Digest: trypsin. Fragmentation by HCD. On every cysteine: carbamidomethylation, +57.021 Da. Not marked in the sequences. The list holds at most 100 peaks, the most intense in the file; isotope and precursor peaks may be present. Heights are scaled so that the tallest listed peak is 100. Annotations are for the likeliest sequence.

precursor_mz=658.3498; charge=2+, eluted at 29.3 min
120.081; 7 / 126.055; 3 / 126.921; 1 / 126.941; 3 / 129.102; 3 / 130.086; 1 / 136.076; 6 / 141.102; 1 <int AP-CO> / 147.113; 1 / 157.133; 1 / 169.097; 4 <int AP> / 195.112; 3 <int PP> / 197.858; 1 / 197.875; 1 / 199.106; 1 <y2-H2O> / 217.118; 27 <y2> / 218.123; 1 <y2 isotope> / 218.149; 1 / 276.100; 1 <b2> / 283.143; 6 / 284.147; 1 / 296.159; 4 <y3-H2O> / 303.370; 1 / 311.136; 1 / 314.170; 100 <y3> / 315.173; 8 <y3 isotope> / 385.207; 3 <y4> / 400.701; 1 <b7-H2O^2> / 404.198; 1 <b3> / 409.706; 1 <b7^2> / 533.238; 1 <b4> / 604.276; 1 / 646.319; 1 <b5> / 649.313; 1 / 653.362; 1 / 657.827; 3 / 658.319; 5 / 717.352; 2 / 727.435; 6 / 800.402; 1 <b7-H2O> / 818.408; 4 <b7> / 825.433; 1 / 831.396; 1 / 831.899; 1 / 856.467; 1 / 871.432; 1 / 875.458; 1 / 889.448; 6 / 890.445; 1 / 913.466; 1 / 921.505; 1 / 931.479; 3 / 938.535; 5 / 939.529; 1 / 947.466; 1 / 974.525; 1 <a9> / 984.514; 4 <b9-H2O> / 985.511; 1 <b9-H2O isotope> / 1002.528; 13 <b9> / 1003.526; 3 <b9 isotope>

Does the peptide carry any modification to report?
Yes. Modification list: oxidation on M1.

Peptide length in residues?
Peptide length = 12 residues.

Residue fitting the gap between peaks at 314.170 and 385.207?
The step is 71.037; alanine (A) has residue mass 71.037 and matches it.

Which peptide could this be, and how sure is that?
M(+15.99)QKEITALAPPT
Reliability: 0.99

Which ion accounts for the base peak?
The signal at m/z 314.170 is annotated y3: the last 3 residues (PPT), charge 1+.

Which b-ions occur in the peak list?
b2, b3, b4, b5, b7 and b9.

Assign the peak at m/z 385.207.
m/z 385.207 is due to y4, that is, the last 4 residues (APPT), charge 1+.